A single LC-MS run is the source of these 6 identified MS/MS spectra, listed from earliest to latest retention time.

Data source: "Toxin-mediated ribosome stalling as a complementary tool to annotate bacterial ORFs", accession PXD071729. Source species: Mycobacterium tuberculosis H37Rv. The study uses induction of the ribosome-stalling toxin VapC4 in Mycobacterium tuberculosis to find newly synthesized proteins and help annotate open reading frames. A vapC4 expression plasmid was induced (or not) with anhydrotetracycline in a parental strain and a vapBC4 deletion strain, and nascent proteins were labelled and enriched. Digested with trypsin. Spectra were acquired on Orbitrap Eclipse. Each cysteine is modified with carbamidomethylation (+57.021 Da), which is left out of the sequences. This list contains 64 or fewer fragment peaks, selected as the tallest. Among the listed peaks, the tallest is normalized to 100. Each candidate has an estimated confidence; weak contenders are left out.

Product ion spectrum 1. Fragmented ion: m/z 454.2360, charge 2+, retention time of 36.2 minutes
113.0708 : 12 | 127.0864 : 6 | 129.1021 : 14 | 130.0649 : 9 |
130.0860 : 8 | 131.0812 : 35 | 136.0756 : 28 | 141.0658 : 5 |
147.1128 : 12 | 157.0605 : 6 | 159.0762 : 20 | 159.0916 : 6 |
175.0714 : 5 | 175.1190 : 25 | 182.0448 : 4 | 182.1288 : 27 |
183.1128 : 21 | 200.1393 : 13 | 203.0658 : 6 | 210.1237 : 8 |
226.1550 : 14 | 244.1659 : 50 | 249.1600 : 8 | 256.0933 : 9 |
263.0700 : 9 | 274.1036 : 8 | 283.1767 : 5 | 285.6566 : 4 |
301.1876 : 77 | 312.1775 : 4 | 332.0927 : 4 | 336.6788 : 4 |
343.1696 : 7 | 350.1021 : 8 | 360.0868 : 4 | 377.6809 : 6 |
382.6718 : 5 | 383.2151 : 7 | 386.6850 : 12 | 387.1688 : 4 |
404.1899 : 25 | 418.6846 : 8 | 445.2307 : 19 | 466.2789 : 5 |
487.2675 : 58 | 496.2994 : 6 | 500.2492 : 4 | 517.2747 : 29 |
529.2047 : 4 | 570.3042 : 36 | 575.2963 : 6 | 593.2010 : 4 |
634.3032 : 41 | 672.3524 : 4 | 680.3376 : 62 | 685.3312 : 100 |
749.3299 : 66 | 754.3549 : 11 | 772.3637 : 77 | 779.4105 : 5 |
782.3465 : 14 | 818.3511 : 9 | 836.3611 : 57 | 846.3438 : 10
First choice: QVYLNDR (almost certain)
Mods: none | Protein: Probable acyl-CoA dehydrogenase FadE20 (fadE20, O33229) | Precursor neutral mass: 906.457 Da
Annotation:
113.0708 : 12 "?" | 127.0864 : 6 "?" | 129.1021 : 14 "?" | 130.0649 : 9 "?" |
130.0860 : 8 "?" | 131.0812 : 35 "?" | 136.0756 : 28 "Y immonium" | 141.0658 : 5 "?" |
147.1128 : 12 "?" | 157.0605 : 6 "?" | 159.0762 : 20 "?" | 159.0916 : 6 "?" |
175.0714 : 5 "?" | 175.1190 : 25 "y1" | 182.0448 : 4 "?" | 182.1288 : 27 "?" |
183.1128 : 21 "?" | 200.1393 : 13 "a2" | 203.0658 : 6 "?" | 210.1237 : 8 "b2-H2O" |
226.1550 : 14 "?" | 244.1659 : 50 "?" | 249.1600 : 8 "?" | 256.0933 : 9 "?" |
263.0700 : 9 "?" | 274.1036 : 8 "?" | 283.1767 : 5 "?" | 285.6566 : 4 "?" |
301.1876 : 77 "?" | 312.1775 : 4 "?" | 332.0927 : 4 "?" | 336.6788 : 4 "?" |
343.1696 : 7 "?" | 350.1021 : 8 "?" | 360.0868 : 4 "?" | 377.6809 : 6 "?" |
382.6718 : 5 "?" | 383.2151 : 7 "?" | 386.6850 : 12 "?" | 387.1688 : 4 "?" |
404.1899 : 25 "y3" | 418.6846 : 8 "?" | 445.2307 : 19 "p-H2O 2+" | 466.2789 : 5 "?" |
487.2675 : 58 "?" | 496.2994 : 6 "?" | 500.2492 : 4 "y4-NH3" | 517.2747 : 29 "y4" |
529.2047 : 4 "?" | 570.3042 : 36 "?" | 575.2963 : 6 "?" | 593.2010 : 4 "?" |
634.3032 : 41 "?" | 672.3524 : 4 "?" | 680.3376 : 62 "y5" | 685.3312 : 100 "?" |
749.3299 : 66 "?" | 754.3549 : 11 "?" | 772.3637 : 77 "?" | 779.4105 : 5 "y6" |
782.3465 : 14 "?" | 818.3511 : 9 "?" | 836.3611 : 57 "?" | 846.3438 : 10 "?"
Likely co-fragmented peptide: ASDM[Oxidation]WGPK [z=2] - y1 147.1128, b2 159.0762, y2 244.1659, b3 274.1036, y3 301.1876, y4 487.2675, y5 634.3032, y6 749.3299, y7 836.3611

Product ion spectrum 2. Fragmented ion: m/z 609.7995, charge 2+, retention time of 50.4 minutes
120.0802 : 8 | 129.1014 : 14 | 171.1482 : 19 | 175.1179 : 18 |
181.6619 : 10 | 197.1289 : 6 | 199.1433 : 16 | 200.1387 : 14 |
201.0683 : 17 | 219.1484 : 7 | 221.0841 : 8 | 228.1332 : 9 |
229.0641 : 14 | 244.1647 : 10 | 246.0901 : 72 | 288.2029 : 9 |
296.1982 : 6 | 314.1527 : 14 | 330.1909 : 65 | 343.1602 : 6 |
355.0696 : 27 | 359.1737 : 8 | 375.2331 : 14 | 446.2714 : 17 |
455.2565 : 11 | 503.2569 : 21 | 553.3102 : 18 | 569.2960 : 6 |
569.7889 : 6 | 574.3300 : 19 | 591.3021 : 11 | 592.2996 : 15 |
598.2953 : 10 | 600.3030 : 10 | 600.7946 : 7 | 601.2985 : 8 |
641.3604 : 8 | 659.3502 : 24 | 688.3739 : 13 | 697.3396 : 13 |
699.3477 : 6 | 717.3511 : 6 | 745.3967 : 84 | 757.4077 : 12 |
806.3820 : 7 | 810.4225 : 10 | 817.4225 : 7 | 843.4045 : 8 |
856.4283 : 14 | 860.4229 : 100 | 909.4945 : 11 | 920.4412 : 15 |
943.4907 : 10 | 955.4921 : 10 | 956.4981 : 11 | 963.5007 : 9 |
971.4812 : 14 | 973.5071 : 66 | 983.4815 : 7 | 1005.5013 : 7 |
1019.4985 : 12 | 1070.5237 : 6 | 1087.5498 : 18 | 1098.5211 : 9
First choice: MNLDGNQASIR (almost certain)
Mods: none | Protein: Protein Rv1367c (Rv1367c, P9WLZ3) | Precursor neutral mass: 1217.584 Da
Annotation:
120.0802 : 8 "?" | 129.1014 : 14 "?" | 171.1482 : 19 "?" | 175.1179 : 18 "y1" |
181.6619 : 10 "?" | 197.1289 : 6 "?" | 199.1433 : 16 "?" | 200.1387 : 14 "NL-CO internal" |
201.0683 : 17 "?" | 219.1484 : 7 "?" | 221.0841 : 8 "?" | 228.1332 : 9 "NL internal" |
229.0641 : 14 "b2-NH3" | 244.1647 : 10 "?" | 246.0901 : 72 "b2" | 288.2029 : 9 "y2" |
296.1982 : 6 "?" | 314.1527 : 14 "?" | 330.1909 : 65 "?" | 343.1602 : 6 "NLD internal" |
355.0696 : 27 "?" | 359.1737 : 8 "b3" | 375.2331 : 14 "y3" | 446.2714 : 17 "y4" |
455.2565 : 11 "?" | 503.2569 : 21 "?" | 553.3102 : 18 "?" | 569.2960 : 6 "?" |
569.7889 : 6 "?" | 574.3300 : 19 "y5" | 591.3021 : 11 "?" | 592.2996 : 15 "?" |
598.2953 : 10 "?" | 600.3030 : 10 "?" | 600.7946 : 7 "p-H2O 2+" | 601.2985 : 8 "p-H2O 2+ 13C" |
641.3604 : 8 "?" | 659.3502 : 24 "?" | 688.3739 : 13 "y6" | 697.3396 : 13 "?" |
699.3477 : 6 "?" | 717.3511 : 6 "?" | 745.3967 : 84 "y7" | 757.4077 : 12 "?" |
806.3820 : 7 "?" | 810.4225 : 10 "?" | 817.4225 : 7 "?" | 843.4045 : 8 "?" |
856.4283 : 14 "?" | 860.4229 : 100 "y8" | 909.4945 : 11 "?" | 920.4412 : 15 "?" |
943.4907 : 10 "?" | 955.4921 : 10 "y9-H2O" | 956.4981 : 11 "y9-H2O 13C" | 963.5007 : 9 "?" |
971.4812 : 14 "?" | 973.5071 : 66 "y9" | 983.4815 : 7 "?" | 1005.5013 : 7 "?" |
1019.4985 : 12 "?" | 1070.5237 : 6 "y10-NH3" | 1087.5498 : 18 "y10" | 1098.5211 : 9 "?"

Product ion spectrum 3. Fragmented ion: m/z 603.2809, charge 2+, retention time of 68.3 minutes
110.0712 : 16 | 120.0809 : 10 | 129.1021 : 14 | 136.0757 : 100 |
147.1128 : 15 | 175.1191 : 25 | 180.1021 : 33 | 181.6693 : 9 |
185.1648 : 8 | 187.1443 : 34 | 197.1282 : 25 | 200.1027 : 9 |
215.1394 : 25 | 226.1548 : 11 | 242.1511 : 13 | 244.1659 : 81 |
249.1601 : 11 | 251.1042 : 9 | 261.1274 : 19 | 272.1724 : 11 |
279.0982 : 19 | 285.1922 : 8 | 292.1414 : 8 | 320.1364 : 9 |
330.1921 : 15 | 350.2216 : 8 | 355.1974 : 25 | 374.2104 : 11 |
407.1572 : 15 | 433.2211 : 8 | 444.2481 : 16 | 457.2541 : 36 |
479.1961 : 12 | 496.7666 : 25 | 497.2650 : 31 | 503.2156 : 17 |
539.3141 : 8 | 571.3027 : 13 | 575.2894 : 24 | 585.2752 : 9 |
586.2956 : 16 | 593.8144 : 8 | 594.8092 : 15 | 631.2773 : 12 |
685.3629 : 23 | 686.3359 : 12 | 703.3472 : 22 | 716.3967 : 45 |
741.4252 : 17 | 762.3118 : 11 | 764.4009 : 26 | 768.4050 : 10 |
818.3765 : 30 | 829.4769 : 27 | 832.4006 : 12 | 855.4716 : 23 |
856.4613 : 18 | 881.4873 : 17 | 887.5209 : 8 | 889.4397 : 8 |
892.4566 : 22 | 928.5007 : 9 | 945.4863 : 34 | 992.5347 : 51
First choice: [Gln->pyro-Glu]-QIYDQMAEPK (almost certain)
Mods: cyclisation to pyroglutamate on the N-terminus | Protein: NADH-quinone oxidoreductase subunit B (nuoB, P9WJH1) | Precursor neutral mass: 1204.547 Da
Annotation:
110.0712 : 16 "?" | 120.0809 : 10 "?" | 129.1021 : 14 "y1-H2O" | 136.0757 : 100 "Y immonium" |
147.1128 : 15 "y1" | 175.1191 : 25 "?" | 180.1021 : 33 "?" | 181.6693 : 9 "?" |
185.1648 : 8 "?" | 187.1443 : 34 "?" | 197.1282 : 25 "a2" | 200.1027 : 9 "?" |
215.1394 : 25 "?" | 226.1548 : 11 "y2-H2O" | 242.1511 : 13 "?" | 244.1659 : 81 "y2" |
249.1601 : 11 "?" | 251.1042 : 9 "?" | 261.1274 : 19 "?" | 272.1724 : 11 "?" |
279.0982 : 19 "?" | 285.1922 : 8 "?" | 292.1414 : 8 "?" | 320.1364 : 9 "?" |
330.1921 : 15 "?" | 350.2216 : 8 "?" | 355.1974 : 25 "y3-H2O" | 374.2104 : 11 "?" |
407.1572 : 15 "YDQ internal" | 433.2211 : 8 "?" | 444.2481 : 16 "y4" | 457.2541 : 36 "?" |
479.1961 : 12 "?" | 496.7666 : 25 "?" | 497.2650 : 31 "?" | 503.2156 : 17 "b4" |
539.3141 : 8 "?" | 571.3027 : 13 "?" | 575.2894 : 24 "y5" | 585.2752 : 9 "?" |
586.2956 : 16 "?" | 593.8144 : 8 "?" | 594.8092 : 15 "?" | 631.2773 : 12 "b5" |
685.3629 : 23 "?" | 686.3359 : 12 "?" | 703.3472 : 22 "y6" | 716.3967 : 45 "?" |
741.4252 : 17 "?" | 762.3118 : 11 "b6" | 764.4009 : 26 "?" | 768.4050 : 10 "?" |
818.3765 : 30 "y7" | 829.4769 : 27 "?" | 832.4006 : 12 "?" | 855.4716 : 23 "?" |
856.4613 : 18 "?" | 881.4873 : 17 "?" | 887.5209 : 8 "?" | 889.4397 : 8 "?" |
892.4566 : 22 "?" | 928.5007 : 9 "?" | 945.4863 : 34 "?" | 992.5347 : 51 "?"
Likely co-fragmented peptide: LM[Oxidation]LM[Oxidation]VEPGAGR [z=2] - y1 175.1191, b2 261.1274, b3 374.2104, y5 457.2541, y6 586.2956, y7 685.3629, y8 832.4006, y9 945.4863

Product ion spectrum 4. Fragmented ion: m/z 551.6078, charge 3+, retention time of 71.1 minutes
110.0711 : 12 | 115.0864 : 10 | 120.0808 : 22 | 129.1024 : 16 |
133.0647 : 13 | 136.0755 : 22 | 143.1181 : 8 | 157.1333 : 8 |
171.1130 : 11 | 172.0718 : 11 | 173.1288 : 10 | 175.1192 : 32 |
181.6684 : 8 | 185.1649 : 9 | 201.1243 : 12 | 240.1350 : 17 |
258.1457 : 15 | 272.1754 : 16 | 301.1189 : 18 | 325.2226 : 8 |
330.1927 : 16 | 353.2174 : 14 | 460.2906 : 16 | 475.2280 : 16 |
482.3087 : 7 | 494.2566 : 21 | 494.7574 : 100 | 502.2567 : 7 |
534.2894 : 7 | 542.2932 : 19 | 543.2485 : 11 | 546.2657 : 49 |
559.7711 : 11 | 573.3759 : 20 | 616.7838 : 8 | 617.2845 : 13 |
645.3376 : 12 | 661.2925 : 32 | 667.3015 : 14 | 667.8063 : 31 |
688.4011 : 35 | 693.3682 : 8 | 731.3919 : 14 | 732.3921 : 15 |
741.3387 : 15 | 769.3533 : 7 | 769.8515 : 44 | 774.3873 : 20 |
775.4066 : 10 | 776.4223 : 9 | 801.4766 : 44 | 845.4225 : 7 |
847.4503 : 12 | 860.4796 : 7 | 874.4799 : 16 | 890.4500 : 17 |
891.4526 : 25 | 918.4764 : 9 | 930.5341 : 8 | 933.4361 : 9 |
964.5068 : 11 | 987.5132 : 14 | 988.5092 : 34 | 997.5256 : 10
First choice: VLTSFTACGAVAANDR (highly likely)
Mods: only the fixed ones | Protein: Protein Rv1269c (Rv1269c, P9WM45) | Precursor neutral mass: 1651.802 Da
Annotation:
110.0711 : 12 "?" | 115.0864 : 10 "?" | 120.0808 : 22 "F immonium" | 129.1024 : 16 "?" |
133.0647 : 13 "?" | 136.0755 : 22 "?" | 143.1181 : 8 "?" | 157.1333 : 8 "?" |
171.1130 : 11 "?" | 172.0718 : 11 "?" | 173.1288 : 10 "?" | 175.1192 : 32 "y1" |
181.6684 : 8 "?" | 185.1649 : 9 "a2" | 201.1243 : 12 "?" | 240.1350 : 17 "?" |
258.1457 : 15 "?" | 272.1754 : 16 "?" | 301.1189 : 18 "?" | 325.2226 : 8 "?" |
330.1927 : 16 "?" | 353.2174 : 14 "?" | 460.2906 : 16 "?" | 475.2280 : 16 "y4" |
482.3087 : 7 "?" | 494.2566 : 21 "?" | 494.7574 : 100 "?" | 502.2567 : 7 "?" |
534.2894 : 7 "?" | 542.2932 : 19 "?" | 543.2485 : 11 "?" | 546.2657 : 49 "y5" |
559.7711 : 11 "?" | 573.3759 : 20 "?" | 616.7838 : 8 "?" | 617.2845 : 13 "?" |
645.3376 : 12 "y6" | 661.2925 : 32 "y13-H2O 2+" | 667.3015 : 14 "?" | 667.8063 : 31 "?" |
688.4011 : 35 "?" | 693.3682 : 8 "?" | 731.3919 : 14 "?" | 732.3921 : 15 "?" |
741.3387 : 15 "?" | 769.3533 : 7 "?" | 769.8515 : 44 "?" | 774.3873 : 20 "?" |
775.4066 : 10 "?" | 776.4223 : 9 "?" | 801.4766 : 44 "?" | 845.4225 : 7 "?" |
847.4503 : 12 "?" | 860.4796 : 7 "?" | 874.4799 : 16 "?" | 890.4500 : 17 "?" |
891.4526 : 25 "?" | 918.4764 : 9 "?" | 930.5341 : 8 "?" | 933.4361 : 9 "y9" |
964.5068 : 11 "?" | 987.5132 : 14 "?" | 988.5092 : 34 "?" | 997.5256 : 10 "?"

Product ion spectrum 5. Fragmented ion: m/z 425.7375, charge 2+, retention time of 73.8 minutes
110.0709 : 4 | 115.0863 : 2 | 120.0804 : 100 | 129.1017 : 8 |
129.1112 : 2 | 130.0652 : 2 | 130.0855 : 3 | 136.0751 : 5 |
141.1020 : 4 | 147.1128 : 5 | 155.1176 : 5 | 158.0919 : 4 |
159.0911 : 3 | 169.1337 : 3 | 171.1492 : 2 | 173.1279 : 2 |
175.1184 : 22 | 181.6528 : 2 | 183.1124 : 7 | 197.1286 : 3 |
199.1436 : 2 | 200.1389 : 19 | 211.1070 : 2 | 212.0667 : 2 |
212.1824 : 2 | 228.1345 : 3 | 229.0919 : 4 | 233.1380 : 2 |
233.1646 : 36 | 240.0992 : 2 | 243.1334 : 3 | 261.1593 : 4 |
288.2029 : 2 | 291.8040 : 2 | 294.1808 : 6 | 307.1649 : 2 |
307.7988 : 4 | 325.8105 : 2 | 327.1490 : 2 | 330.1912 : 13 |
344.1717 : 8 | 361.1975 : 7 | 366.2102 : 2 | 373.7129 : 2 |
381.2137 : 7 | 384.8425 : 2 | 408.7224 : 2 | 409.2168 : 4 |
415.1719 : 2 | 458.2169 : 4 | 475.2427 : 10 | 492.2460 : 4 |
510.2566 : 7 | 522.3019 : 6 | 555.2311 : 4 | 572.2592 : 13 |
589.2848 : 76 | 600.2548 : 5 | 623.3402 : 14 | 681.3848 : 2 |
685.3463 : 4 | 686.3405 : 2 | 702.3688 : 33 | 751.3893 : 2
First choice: NILESFK (almost certain)
Mods: none | Protein: Fumarate hydratase class II (fumC, P9WN93) | Precursor neutral mass: 849.460 Da
Annotation:
110.0709 : 4 "?" | 115.0863 : 2 "?" | 120.0804 : 100 "F immonium" | 129.1017 : 8 "y1-H2O" |
129.1112 : 2 "?" | 130.0652 : 2 "?" | 130.0855 : 3 "y1-NH3" | 136.0751 : 5 "?" |
141.1020 : 4 "?" | 147.1128 : 5 "y1" | 155.1176 : 5 "?" | 158.0919 : 4 "?" |
159.0911 : 3 "?" | 169.1337 : 3 "?" | 171.1492 : 2 "?" | 173.1279 : 2 "?" |
175.1184 : 22 "?" | 181.6528 : 2 "?" | 183.1124 : 7 "?" | 197.1286 : 3 "?" |
199.1436 : 2 "?" | 200.1389 : 19 "a2" | 211.1070 : 2 "b2-NH3" | 212.0667 : 2 "?" |
212.1824 : 2 "?" | 228.1345 : 3 "b2" | 229.0919 : 4 "?" | 233.1380 : 2 "?" |
233.1646 : 36 "?" | 240.0992 : 2 "?" | 243.1334 : 3 "?" | 261.1593 : 4 "?" |
288.2029 : 2 "?" | 291.8040 : 2 "?" | 294.1808 : 6 "y2" | 307.1649 : 2 "?" |
307.7988 : 4 "?" | 325.8105 : 2 "?" | 327.1490 : 2 "?" | 330.1912 : 13 "?" |
344.1717 : 8 "?" | 361.1975 : 7 "?" | 366.2102 : 2 "?" | 373.7129 : 2 "?" |
381.2137 : 7 "y3" | 384.8425 : 2 "?" | 408.7224 : 2 "?" | 409.2168 : 4 "?" |
415.1719 : 2 "?" | 458.2169 : 4 "?" | 475.2427 : 10 "?" | 492.2460 : 4 "y4-H2O" |
510.2566 : 7 "y4" | 522.3019 : 6 "?" | 555.2311 : 4 "?" | 572.2592 : 13 "?" |
589.2848 : 76 "?" | 600.2548 : 5 "?" | 623.3402 : 14 "y5" | 681.3848 : 2 "?" |
685.3463 : 4 "?" | 686.3405 : 2 "?" | 702.3688 : 33 "?" | 751.3893 : 2 "?"

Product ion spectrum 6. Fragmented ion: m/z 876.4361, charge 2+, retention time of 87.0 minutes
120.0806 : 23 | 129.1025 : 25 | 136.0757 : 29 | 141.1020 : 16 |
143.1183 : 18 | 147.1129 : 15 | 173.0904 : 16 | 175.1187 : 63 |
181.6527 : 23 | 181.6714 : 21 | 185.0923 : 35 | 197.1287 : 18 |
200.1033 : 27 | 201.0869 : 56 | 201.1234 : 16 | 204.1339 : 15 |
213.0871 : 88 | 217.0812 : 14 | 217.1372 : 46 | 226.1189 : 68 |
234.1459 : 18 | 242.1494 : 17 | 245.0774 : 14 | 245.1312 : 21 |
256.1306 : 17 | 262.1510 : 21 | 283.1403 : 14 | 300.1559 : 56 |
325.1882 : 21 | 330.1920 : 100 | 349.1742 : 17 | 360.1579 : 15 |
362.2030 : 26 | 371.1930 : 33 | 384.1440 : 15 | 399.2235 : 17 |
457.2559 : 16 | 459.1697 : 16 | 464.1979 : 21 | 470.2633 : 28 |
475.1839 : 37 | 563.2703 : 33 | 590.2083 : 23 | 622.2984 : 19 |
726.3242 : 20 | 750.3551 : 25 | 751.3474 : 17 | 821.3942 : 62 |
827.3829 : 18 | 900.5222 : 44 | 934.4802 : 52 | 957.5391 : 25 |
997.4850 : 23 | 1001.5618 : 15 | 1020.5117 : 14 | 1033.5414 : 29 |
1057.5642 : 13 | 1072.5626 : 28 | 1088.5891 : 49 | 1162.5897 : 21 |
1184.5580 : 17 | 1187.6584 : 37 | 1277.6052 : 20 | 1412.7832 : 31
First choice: AEVVAVADGITYVDDSK (almost certain)
Mods: none | Protein: UDP-N-acetylmuramoylalanine--D-glutamate ligase (murD, P9WJL5) | Precursor neutral mass: 1750.858 Da
Annotation:
120.0806 : 23 "?" | 129.1025 : 25 "y1-H2O" | 136.0757 : 29 "Y immonium" | 141.1020 : 16 "?" |
143.1183 : 18 "?" | 147.1129 : 15 "y1" | 173.0904 : 16 "a2" | 175.1187 : 63 "?" |
181.6527 : 23 "?" | 181.6714 : 21 "?" | 185.0923 : 35 "?" | 197.1287 : 18 "?" |
200.1033 : 27 "?" | 201.0869 : 56 "b2" | 201.1234 : 16 "?" | 204.1339 : 15 "?" |
213.0871 : 88 "?" | 217.0812 : 14 "?" | 217.1372 : 46 "?" | 226.1189 : 68 "?" |
234.1459 : 18 "y2" | 242.1494 : 17 "AVA internal" | 245.0774 : 14 "?" | 245.1312 : 21 "?" |
256.1306 : 17 "?" | 262.1510 : 21 "?" | 283.1403 : 14 "?" | 300.1559 : 56 "b3" |
325.1882 : 21 "?" | 330.1920 : 100 "?" | 349.1742 : 17 "y3" | 360.1579 : 15 "?" |
362.2030 : 26 "?" | 371.1930 : 33 "?" | 384.1440 : 15 "?" | 399.2235 : 17 "b4" |
457.2559 : 16 "?" | 459.1697 : 16 "?" | 464.1979 : 21 "y4" | 470.2633 : 28 "b5" |
475.1839 : 37 "?" | 563.2703 : 33 "y5" | 590.2083 : 23 "?" | 622.2984 : 19 "?" |
726.3242 : 20 "y6" | 750.3551 : 25 "?" | 751.3474 : 17 "?" | 821.3942 : 62 "?" |
827.3829 : 18 "y7" | 900.5222 : 44 "?" | 934.4802 : 52 "?" | 957.5391 : 25 "?" |
997.4850 : 23 "y9" | 1001.5618 : 15 "?" | 1020.5117 : 14 "?" | 1033.5414 : 29 "?" |
1057.5642 : 13 "?" | 1072.5626 : 28 "?" | 1088.5891 : 49 "?" | 1162.5897 : 21 "?" |
1184.5580 : 17 "?" | 1187.6584 : 37 "?" | 1277.6052 : 20 "?" | 1412.7832 : 31 "?"